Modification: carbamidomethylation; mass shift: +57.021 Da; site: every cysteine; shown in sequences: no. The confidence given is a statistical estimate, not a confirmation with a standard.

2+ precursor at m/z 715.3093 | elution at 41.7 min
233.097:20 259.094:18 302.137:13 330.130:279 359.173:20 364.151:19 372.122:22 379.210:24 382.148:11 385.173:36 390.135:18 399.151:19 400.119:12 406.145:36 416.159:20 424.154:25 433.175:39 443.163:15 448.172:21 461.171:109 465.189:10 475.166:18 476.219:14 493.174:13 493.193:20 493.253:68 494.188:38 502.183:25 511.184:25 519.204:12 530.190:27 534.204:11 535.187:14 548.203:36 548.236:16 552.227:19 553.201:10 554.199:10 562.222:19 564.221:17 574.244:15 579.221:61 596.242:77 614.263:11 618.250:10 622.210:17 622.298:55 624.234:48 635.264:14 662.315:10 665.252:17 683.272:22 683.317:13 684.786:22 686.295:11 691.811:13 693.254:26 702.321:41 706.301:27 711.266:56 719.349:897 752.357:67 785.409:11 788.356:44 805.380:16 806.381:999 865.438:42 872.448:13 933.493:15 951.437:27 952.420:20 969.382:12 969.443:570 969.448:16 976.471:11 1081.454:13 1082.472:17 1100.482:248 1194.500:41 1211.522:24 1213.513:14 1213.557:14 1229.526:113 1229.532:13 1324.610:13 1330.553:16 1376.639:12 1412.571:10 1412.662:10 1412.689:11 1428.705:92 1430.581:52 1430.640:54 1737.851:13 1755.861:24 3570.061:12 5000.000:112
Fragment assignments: 379.210 y(3) +FGR; 493.253 y(4) +N; 622.298 y(5) +E; 719.349 y(6) +P; 806.381 y(7) +S; 969.443 y(8) +Y; 1100.482 y(9) +M; 1229.526 y(10) +E; 330.130 b(3) +AEE; 461.171 b(4) +M; 624.234 b(5) +Y; 711.266 b(6) +S; 702.321 y(6)-17; 951.437 y(8)-18; 952.420 y(8)-17; 1082.472 y(9)-18; 1211.522 y(10)-18; 443.163 b(4)-18; 693.254 b(6)-18; 302.137 a(3); 433.175 a(4); 596.242 a(5); 683.272 a(6); 706.301 parent-18^2; 259.094 internal EE; 372.122 internal EEM-18; 390.135 internal EEM; 406.145 internal EMY-18; 424.154 internal EMY; 511.184 internal EMYS; 553.201 internal EEMY
Best hit: AEEMYSPENFGR
Confidence: 0.99
Mods: none
Formula: C61H88N16O22S
Calculated monoisotopic mass: 1428.5980 Da
Measured neutral mass: 1428.604 Da
Residues the ladder does not order: A1-E2, F10-R12

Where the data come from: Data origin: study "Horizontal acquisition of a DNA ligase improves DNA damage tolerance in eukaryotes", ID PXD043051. Sample: Adineta vaga. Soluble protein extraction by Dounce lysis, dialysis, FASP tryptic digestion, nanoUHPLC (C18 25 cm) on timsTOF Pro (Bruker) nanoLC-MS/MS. Recorded for this sample: material: whole animal soluble protein extract. Peptides were produced with trypsin as the protease. Instrument of acquisition: timsTOF Pro.